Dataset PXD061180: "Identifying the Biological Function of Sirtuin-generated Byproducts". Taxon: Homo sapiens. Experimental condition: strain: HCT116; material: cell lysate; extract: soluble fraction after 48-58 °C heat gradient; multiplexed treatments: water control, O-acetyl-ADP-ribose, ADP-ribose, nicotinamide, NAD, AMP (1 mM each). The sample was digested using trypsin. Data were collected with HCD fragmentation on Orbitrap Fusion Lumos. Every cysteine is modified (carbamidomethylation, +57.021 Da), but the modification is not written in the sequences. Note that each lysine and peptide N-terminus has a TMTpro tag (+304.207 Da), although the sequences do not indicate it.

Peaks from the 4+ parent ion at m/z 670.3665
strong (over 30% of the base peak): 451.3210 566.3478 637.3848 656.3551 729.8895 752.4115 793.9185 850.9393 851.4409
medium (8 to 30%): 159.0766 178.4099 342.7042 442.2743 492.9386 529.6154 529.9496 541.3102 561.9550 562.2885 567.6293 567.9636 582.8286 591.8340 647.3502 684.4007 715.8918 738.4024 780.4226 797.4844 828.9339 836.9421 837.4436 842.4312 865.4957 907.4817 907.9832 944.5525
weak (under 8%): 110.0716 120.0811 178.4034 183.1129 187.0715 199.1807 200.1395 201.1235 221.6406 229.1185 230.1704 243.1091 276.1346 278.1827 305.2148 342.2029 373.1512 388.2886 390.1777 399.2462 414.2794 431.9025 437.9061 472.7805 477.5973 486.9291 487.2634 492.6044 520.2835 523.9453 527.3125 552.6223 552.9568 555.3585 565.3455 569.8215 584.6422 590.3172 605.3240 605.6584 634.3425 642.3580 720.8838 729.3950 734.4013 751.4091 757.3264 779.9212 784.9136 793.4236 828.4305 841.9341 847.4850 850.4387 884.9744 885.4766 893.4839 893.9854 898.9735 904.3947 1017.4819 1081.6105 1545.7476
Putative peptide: HLEIFHTEFQNLLDADK
How sure: near certain, 99%
Mods: only the fixed ones; Chemical formula: C110[13C]14H190N26[15N]4O35; Monoisotopic mass: 2677.4361 Da; Precursor mass error: +0.3 ppm; Matched intensity: 80%; Cleavages seen: 16 of 16; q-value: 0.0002; From protein: Cullin-1 (CUL1, Q13616); Protein positions: 299-315; Protein's organism: Homo sapiens; Measured neutral mass: 2677.437 Da
Peak annotations: {"y1": 451.3210, "y2": 566.3478, "y3": 637.3848, "y4": 752.4115, "y5": 865.4957, "b1": 442.2743, "b1++": 221.6406, "b2": 555.3585, "b2++": 278.1827, "b3": 684.4007, "b3++": 342.7042, "b4": 797.4844, "b4++": 399.2462, "b5": 944.5525, "b5++": 472.7805, "b6": 1081.6105, "b6++": 541.3102, "b7++": 591.8340, "b8++": 656.3551, "b8+++": 437.9061, "b9++": 729.8895, "b9+++": 486.9291, "b10++": 793.9185, "b10+++": 529.6154, "b11++": 850.9393, "b11+++": 567.6293, "b12++": 907.4817, "b12+++": 605.3240, "y4-H2O": 734.4013, "y5-H2O": 847.4850, "b7-H2O++": 582.8286, "b8-H2O++": 647.3502, "b9-H2O++": 720.8838, "b10-H2O++": 784.9136, "b11-H2O++": 841.9341, "b11-NH3++": 842.4312, "b12-NH3++": 898.9735, "a1": 414.2794, "prec+++": 893.4839, "DA-CO internal": 159.0766, "DA internal": 187.0715, "LD-CO internal": 201.1235, "LD internal": 229.1185, "QN internal": 243.1091, "FQ internal": 276.1346, "LLD internal": 342.2029, "FQN internal": 390.1777, "H immonium": 110.0716, "F immonium": 120.0811, "cleaved tag": 305.2148, "b9+++ iso1": 487.2634, "b10+++ iso1": 529.9496, "b11+++ iso1": 567.9636, "b12+++ iso1": 605.6584, "b11++ iso1": 851.4409, "b12++ iso1": 907.9832}